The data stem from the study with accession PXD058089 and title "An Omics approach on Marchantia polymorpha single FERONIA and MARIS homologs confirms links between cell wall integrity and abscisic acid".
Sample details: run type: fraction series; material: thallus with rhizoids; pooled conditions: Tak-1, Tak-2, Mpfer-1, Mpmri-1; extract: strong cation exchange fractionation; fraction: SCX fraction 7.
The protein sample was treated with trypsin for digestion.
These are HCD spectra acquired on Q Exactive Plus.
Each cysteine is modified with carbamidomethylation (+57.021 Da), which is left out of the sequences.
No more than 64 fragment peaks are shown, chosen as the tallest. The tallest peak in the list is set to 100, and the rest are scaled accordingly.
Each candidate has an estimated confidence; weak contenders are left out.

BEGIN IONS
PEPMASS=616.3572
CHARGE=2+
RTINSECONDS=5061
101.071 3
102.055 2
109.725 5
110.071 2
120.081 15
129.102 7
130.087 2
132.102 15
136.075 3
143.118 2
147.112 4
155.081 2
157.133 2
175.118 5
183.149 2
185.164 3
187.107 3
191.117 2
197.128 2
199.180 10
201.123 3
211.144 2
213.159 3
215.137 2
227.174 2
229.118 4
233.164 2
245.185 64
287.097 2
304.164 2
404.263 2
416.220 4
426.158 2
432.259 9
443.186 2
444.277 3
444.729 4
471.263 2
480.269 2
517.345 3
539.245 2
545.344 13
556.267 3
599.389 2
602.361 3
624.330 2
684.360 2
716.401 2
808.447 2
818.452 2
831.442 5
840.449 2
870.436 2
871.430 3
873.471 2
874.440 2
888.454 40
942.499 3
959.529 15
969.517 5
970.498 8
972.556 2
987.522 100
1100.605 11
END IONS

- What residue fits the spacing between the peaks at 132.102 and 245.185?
  The spacing of 113.083 matches leucine or isoleucine (L/I), whose residue mass is 113.084.

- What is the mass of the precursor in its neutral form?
  First m/z − 1.00728, then × 2: 1230.700 Da.

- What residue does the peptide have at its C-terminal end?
  Residue: leucine or isoleucine (L/I).

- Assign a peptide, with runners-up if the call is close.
  KGFVIGNDGVLL [confident, 99%]

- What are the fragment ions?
  y1 (132.102), y2 (245.185), b4 (432.259), b5 (545.344), b6 (602.361), b7 (716.401), b8(2+) (416.220), b9 (888.454), b9(2+) (444.729), b10 (987.522), b11 (1100.605), y2-H2O (227.174), b9-H2O (870.436), b9-NH3 (871.430), b10-H2O (969.517), b10-NH3 (970.498), a4 (404.263), a5 (517.345), a10 (959.529), internal VI-CO (185.164), internal VI (213.159), internal GND (287.097), internal GFV (304.164), immonium F (120.081)

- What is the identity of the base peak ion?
  The m/z 987.522 peak is b10, meaning the first 10 residues (KGFVIGNDGV), charge 1+.